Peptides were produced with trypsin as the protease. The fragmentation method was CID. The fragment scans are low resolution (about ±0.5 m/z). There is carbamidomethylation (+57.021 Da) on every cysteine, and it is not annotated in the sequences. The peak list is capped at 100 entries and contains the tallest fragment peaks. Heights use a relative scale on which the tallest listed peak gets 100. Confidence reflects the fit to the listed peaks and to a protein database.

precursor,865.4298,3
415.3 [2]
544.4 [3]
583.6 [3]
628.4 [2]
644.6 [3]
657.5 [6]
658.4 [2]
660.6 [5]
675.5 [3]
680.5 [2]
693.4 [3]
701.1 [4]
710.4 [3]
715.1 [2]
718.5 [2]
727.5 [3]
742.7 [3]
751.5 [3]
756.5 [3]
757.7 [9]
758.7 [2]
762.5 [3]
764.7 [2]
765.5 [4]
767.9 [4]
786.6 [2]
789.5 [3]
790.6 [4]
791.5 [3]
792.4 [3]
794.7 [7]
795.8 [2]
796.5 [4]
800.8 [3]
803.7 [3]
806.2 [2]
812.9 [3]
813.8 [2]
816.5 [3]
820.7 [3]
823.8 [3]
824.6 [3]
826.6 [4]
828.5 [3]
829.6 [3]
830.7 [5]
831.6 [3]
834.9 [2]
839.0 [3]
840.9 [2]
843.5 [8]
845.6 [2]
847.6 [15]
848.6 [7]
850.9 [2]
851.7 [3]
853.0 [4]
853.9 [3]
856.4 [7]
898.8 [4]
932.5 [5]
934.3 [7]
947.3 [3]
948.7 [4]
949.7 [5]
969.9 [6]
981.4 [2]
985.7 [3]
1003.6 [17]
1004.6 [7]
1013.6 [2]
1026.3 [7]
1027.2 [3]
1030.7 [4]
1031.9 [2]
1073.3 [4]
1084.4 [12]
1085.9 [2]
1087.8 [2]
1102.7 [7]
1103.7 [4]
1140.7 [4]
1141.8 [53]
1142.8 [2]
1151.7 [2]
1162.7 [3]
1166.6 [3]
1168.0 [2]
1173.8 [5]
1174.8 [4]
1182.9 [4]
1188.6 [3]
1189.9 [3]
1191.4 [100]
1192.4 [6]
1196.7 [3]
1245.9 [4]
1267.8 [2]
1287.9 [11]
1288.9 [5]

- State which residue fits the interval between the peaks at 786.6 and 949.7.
  The peaks are 163.1 apart, matching tyrosine (Y) with residue mass 163.1.

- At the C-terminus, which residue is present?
  Lysine, symbol K.

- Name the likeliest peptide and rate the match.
  NVVDDNAADVYVKLEYQNPGGSVK - 0.99

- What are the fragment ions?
  y6	544.4
b6	657.5
y8	786.6
y9	949.7
b10	1013.6
y20^2	1084.4
y21^2	1141.8
y22^2	1191.4